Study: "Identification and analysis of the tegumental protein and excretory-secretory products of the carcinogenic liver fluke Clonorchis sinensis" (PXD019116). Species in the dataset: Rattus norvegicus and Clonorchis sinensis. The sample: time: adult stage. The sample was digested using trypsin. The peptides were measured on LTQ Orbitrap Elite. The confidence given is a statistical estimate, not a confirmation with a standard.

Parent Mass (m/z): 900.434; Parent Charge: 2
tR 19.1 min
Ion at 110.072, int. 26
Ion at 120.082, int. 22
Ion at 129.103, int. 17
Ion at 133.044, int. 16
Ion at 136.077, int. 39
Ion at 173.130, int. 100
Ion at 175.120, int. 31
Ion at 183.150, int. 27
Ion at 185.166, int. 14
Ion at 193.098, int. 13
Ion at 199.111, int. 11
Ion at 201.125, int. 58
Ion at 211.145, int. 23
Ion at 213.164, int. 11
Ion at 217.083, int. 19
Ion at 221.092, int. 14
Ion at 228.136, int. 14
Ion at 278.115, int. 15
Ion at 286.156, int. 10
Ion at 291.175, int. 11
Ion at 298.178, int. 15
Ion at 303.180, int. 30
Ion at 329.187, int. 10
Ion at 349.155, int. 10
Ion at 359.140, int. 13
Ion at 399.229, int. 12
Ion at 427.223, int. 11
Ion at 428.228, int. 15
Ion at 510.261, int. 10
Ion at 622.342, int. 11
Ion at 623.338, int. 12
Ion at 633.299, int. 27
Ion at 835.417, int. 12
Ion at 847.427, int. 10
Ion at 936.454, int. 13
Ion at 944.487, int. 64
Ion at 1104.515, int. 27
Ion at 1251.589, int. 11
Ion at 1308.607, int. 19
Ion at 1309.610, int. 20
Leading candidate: TVAGYGFC[Carbamidomethyl]PTISNEQR, 0.99
Intensity explained: 71%
Bonds covered: 10 of 15
Precursor neutral mass: 1798.853 Da
Order taken from the database: T1-V2, A3-G4, T10-I11, S12-E14
Fragment matches:
ion	m/z
y1	175.120
y2	303.180
y5	633.299
y7	847.427
y8	944.487
y9	1104.515
y10	1251.589
y11	1308.607
b2	201.125
b4	329.187
y2-NH3	286.156
a2	173.130
internal GY-CO	193.098
internal PT	199.111
internal GY	221.092
internal VAG	228.136
internal GYG	278.115
internal AGYG	349.155
internal C[Carbamidomethyl]PT	359.140
internal PTIS	399.229
imm F	120.082
imm C(cam)	133.044
imm Y	136.077
y11+i	1309.610